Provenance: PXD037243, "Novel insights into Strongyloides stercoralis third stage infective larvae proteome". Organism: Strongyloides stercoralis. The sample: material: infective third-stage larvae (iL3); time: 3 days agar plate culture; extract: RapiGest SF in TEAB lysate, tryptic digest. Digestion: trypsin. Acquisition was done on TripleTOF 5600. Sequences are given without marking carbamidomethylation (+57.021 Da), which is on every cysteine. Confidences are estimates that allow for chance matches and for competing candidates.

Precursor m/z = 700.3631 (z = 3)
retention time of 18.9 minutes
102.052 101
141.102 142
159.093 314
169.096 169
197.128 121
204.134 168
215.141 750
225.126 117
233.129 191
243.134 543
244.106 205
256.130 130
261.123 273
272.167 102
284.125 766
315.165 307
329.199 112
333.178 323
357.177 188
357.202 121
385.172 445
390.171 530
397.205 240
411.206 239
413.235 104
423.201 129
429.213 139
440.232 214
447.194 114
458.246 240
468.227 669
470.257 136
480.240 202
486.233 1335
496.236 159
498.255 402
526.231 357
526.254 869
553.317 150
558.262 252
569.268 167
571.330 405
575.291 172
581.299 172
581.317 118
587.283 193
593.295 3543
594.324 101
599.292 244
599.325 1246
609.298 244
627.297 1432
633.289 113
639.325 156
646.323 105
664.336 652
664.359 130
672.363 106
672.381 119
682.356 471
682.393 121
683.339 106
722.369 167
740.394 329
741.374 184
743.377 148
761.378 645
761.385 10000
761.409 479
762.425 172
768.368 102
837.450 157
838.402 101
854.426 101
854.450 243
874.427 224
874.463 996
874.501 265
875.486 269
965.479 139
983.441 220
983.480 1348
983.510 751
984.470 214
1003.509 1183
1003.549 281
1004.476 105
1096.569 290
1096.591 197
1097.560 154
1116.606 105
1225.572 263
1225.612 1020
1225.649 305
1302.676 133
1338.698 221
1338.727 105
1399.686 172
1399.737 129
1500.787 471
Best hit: EIWGITPGEIELPAPYEGK
Estimated confidence: very high, 99%
Modifications: none
Formula: C98H147N21O30
Calculated monoisotopic mass: 2098.0623 Da
Precursor mass error: +2.5 ppm
Explained intensity: 69%
Bond coverage: 16 of 18
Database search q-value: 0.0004
Stretches of unproven order: E1-I2, G18-K19
Annotated peaks: 204.134 = y2 | 333.178 = y3 | 496.236 = y4 | 593.295 = y5 | 664.336 = y6 | 761.385 = y7 | 874.463 = y8 | 1003.509 = y9 | 1116.606 = y10 | 1302.676 = y12 | 1399.686 = y13 | 1500.787 = y14 | 243.134 = b2 | 429.213 = b3 | 486.233 = b4 | 599.325 = b5 | 854.450 = b8 | 983.480 = b9 | 1096.569 = b10 | 1225.612 = b11 | 1338.698 = b12 | 315.165 = y3-H2O | 575.291 = y5-H2O | 646.323 = y6-H2O | 743.377 = y7-H2O | 225.126 = b2-H2O | 411.206 = b3-H2O | 468.227 = b4-H2O | 581.317 = b5-H2O | 682.356 = b6-H2O | 965.479 = b9-H2O | 215.141 = a2 | 141.102 = int. PA-CO | 169.096 = int. PA | 233.129 = int. PY-CO | 256.130 = int. TPG | 261.123 = int. PY | 284.125 = int. PGE | 385.172 = int. TPGE | 526.254 = int. PGEIE | 159.093 = W immonium